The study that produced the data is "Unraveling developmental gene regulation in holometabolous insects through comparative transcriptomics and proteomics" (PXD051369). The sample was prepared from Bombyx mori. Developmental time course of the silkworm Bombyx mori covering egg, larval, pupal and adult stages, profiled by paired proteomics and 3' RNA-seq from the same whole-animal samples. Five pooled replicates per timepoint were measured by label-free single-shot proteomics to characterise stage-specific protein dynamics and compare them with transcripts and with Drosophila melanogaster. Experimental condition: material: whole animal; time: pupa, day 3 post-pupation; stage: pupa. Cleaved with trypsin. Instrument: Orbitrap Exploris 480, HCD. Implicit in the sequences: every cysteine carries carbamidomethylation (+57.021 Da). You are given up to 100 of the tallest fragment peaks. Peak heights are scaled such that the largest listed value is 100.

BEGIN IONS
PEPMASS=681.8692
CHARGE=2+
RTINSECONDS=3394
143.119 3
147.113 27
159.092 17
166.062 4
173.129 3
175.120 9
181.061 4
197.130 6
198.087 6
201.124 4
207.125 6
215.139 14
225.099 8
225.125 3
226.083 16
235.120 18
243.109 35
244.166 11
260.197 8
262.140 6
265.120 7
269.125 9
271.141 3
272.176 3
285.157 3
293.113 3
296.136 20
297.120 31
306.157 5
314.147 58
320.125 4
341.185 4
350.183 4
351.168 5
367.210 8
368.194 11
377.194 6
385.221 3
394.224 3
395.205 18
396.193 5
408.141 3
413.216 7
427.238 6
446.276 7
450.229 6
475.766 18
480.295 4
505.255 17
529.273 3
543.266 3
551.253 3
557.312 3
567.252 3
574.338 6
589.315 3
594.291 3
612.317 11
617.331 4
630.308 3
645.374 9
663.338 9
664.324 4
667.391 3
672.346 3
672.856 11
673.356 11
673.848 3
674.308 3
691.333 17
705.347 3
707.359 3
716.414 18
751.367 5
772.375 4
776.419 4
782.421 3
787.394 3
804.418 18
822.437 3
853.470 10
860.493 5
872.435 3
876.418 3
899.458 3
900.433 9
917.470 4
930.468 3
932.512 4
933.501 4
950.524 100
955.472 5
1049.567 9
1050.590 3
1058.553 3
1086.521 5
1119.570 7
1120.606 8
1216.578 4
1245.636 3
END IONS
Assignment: QNAVPHAAQWLK
Confidence: confident
PTMs: none
Molecular formula: C62H95N19O16
Mass error: +2.5 ppm
Intensity explained: 65%
Assignments: {"147.113": "y1", "260.197": "y2", "446.276": "y3", "574.338": "y4", "645.374": "y5", "716.414": "y6", "853.470": "y7", "427.238": "y7++", "950.524": "y8", "475.766": "y8++", "243.109": "b2", "314.147": "b3", "413.216": "b4", "395.205": "b8++", "917.470": "b9", "557.312": "y4-NH3", "933.501": "y8-NH3", "225.099": "b2-H2O", "226.083": "b2-NH3", "296.136": "b3-H2O", "297.120": "b3-NH3", "396.193": "b4-NH3", "772.375": "b8-NH3", "899.458": "b9-H2O", "900.433": "b9-NH3", "450.229": "b9-H2O++", "1086.521": "b10-NH3", "543.266": "b10-H2O++", "385.221": "a4", "673.356": "precursor-NH3++", "197.130": "int VP", "207.125": "int PH-CO", "235.120": "int PH", "271.141": "int AAQ", "285.157": "int NAV", "306.157": "int PHA", "377.194": "int PHAA", "505.255": "int PHAAQ", "691.333": "int PHAAQW", "159.092": "Imm-W"}